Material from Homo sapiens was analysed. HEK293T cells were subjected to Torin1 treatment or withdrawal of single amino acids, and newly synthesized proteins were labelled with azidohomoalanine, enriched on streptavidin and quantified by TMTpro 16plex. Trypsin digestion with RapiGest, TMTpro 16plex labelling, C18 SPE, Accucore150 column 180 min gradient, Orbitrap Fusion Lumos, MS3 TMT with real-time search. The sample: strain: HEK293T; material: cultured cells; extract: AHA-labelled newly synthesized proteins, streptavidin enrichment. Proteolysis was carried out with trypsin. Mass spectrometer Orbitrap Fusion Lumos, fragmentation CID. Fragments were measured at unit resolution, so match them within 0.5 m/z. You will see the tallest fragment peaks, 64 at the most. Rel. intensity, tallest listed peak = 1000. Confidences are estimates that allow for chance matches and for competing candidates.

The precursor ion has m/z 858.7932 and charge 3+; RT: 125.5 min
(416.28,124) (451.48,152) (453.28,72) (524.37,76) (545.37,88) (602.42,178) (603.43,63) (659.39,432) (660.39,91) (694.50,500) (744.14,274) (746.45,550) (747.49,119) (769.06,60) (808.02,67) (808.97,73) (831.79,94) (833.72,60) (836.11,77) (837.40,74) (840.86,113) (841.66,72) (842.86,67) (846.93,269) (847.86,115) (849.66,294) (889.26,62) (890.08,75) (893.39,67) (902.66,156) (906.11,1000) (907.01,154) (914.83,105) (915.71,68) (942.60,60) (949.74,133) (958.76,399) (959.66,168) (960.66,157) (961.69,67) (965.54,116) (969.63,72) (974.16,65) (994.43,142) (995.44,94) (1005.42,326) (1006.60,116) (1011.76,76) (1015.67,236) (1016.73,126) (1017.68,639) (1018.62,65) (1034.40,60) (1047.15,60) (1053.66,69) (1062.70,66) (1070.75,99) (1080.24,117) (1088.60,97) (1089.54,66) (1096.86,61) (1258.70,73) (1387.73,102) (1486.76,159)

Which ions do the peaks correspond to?
- 416.28: y3 +LQR
- 545.37: y4 +E
- 602.42: y5 +G
- 659.39: y6 +G
- 746.45: y7 +S
- 1088.60: y10 +QTL
- 893.39: y16²⁺
- 902.66: b5
- 1258.70: b8 +IDQ
- 1387.73: b9 +E
- 694.50: b9²⁺
- 1486.76: b10 +V
- 744.14: b10²⁺
- 808.02: b11²⁺ +Q
- 958.76: b14²⁺ +TLS
- 1080.24: b17²⁺ +GGE
- 942.60: y9-H2O
- 1062.70: y19-H2O²⁺
- 849.66: b12-H2O²⁺
- 906.11: b13-H2O²⁺
- 949.74: b14-H2O²⁺
- 1015.67: b6 or b16²⁺
- 603.43: y5 isotope
- 660.39: y6 isotope
- 747.49: y7 isotope
- 1089.54: y10 isotope

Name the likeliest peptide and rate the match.
(+304.21)-QIENIIDQEVQTLSGGELQR
Est. probability: 99%

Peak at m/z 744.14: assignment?
m/z: 744.14 | Ion: b10²⁺ | Description: the first 10 residues (QIENIIDQEV), charge 2+

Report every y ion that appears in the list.
y3, y4, y5, y6, y7, y10 and y16.